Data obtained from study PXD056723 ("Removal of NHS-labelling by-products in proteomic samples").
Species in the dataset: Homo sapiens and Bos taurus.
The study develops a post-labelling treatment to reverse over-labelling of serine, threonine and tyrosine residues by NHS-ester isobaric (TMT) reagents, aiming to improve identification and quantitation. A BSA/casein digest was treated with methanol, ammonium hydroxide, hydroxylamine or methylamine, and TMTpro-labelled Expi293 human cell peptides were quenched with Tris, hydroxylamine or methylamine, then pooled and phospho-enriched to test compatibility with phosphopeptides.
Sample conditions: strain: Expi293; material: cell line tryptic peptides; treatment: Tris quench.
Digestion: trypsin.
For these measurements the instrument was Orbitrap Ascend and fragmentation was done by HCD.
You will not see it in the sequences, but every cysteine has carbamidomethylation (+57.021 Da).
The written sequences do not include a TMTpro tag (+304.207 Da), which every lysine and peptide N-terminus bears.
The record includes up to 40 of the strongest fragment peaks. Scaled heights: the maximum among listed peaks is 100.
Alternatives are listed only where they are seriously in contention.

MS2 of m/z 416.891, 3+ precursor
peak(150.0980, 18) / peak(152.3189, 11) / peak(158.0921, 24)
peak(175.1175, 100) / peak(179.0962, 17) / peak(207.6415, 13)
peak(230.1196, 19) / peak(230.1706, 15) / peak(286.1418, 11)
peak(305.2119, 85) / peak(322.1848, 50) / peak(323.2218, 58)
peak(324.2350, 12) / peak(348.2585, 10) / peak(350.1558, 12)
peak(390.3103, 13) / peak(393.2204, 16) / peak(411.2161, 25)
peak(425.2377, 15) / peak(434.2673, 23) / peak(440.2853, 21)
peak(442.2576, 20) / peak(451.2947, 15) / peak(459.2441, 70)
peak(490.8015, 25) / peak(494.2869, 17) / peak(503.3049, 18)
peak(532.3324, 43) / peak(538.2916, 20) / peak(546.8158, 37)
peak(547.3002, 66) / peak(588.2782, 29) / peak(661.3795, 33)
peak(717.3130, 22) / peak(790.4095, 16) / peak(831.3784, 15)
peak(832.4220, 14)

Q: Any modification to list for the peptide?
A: Modifications to report: none.

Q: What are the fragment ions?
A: y_1 = 175.1175 | y_2 = 322.1848 | y_3 = 459.2441 | y_4 = 588.2782 | y_5 = 717.3130 | y_6 = 831.3784 | b_2 = 532.3324 | b_3 = 661.3795 | b_4 = 790.4095 | y_1-NH3 = 158.0921 | y_5-H2O++ = 350.1558 | precursor-NH3+++ = 411.2161 | tag ion = 305.2119

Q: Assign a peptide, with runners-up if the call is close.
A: LNEEHFR [0.99]

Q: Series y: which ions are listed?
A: y1, y2, y3, y4, y5 and y6.

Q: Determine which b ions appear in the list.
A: b2, b3 and b4.